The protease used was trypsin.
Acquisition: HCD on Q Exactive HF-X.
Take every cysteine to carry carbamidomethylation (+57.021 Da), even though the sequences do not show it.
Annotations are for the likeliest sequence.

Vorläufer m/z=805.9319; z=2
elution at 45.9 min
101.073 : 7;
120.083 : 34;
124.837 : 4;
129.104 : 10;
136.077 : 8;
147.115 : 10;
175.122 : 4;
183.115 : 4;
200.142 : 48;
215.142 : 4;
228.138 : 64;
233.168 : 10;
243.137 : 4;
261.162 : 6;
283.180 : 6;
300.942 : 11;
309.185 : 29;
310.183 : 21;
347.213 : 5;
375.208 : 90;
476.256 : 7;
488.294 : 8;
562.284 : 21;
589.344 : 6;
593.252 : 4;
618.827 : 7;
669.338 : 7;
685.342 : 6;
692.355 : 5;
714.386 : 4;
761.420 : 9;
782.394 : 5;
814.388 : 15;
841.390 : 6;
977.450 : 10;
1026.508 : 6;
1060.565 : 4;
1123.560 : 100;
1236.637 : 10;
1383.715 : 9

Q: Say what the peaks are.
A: 120.08 -> imm(F), 129.10 -> y1-18, 136.08 -> imm(Y), 147.12 -> y1, 200.14 -> a2, 228.14 -> b2, 233.17 -> int. IF-28, 261.16 -> int. IF, 283.18 -> int. PGK, 310.18 -> y2, 347.21 -> a3, 375.21 -> b3, 488.29 -> b4, 562.28 -> y10^2+, 618.83 -> y11^2+, 669.34 -> y5, 692.36 -> y12^2+, 841.39 -> y7, 1026.51 -> y9, 1123.56 -> y10, 1236.64 -> y11, 1383.72 -> y12

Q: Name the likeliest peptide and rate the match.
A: NIFIPGKGDVMEYK
Posterior probability: 99%
Competing matches: none close

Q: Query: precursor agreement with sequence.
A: theoretical_mz=805.9160; error=+19.7 ppm.

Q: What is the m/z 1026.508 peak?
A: The ion y9 accounts for m/z 1026.508: the last 9 residues (GKGDVMEYK), charge 1+.